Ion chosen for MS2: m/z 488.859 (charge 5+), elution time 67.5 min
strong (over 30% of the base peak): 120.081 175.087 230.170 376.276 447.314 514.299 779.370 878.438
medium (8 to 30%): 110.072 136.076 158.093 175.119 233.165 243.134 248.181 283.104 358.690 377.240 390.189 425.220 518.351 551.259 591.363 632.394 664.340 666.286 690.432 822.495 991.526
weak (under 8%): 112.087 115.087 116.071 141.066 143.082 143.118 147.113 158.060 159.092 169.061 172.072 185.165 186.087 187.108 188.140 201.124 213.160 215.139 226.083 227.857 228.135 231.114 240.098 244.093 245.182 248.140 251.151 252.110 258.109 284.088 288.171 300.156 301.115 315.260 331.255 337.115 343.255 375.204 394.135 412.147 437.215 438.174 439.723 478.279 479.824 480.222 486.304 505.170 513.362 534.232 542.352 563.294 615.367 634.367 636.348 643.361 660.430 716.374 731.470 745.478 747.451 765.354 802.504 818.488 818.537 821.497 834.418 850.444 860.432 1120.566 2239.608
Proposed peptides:
1. LGEHNIDVLEGNEQFINAAK(tmt): firm
Mods: a TMT 6/10/11-plex tag on K20 | Elemental formula: C104[13C]4H171N28[15N]O35 | Calculated monoisotopic mass: 2439.2597 Da | Intensity explained: 60% | Backbone bonds with an ion: 13 of 19 | From protein: Trypsin (P00761) | Position in protein: 58-77 | Observed mass: 2439.259 Da | Stretches of unproven order: L1-E3, G11-F15
Annotated peaks:
y1 376.28
y2 447.31
y3 518.35
y4 632.39
y5 745.48
b3 300.16
b4 437.22
b5 551.26
b6 664.34
b7 779.37
b7 2+ 390.19
b8 878.44
b8 2+ 439.72
b9 991.53
b10 1120.57
y4-NH3 615.37
y11-H2O 2+ 716.37
b5-NH3 534.23
b8-H2O 860.43
a2 143.12
a6 636.35
a8 850.44
int(AA-CO) 115.09
int(AA) 143.08
int(NA-CO) 158.09
int(GN) 172.07
int(VL-CO) 185.17
int(NA) 186.09
int(VL) 213.16
int(LE-CO) 215.14
int(NE-H2O) 226.08
int(NI) 228.14
int(EQ-H2O) 240.10
int(LE) 243.13
int(NE) 244.09
int(HN) 252.11
int(EQ) 258.11
int(EGN-H2O) 283.10
int(EGN) 301.12
int(FIN) 375.20
int(GEHN) 438.17
int(HNID) 480.22
immonium H 110.07
immonium F 120.08
cleaved tag 230.17

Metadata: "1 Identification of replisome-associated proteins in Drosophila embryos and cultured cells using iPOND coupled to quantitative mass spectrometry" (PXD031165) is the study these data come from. In terms of species, the sample is from Drosophila melanogaster. Sample details: extract: iPOND streptavidin pull-down of EdU-labelled nascent chromatin; multiplexed conditions: EdU pulse and thymidine chase replicates. The digest was prepared with trypsin. The spectra were recorded with HCD fragmentation.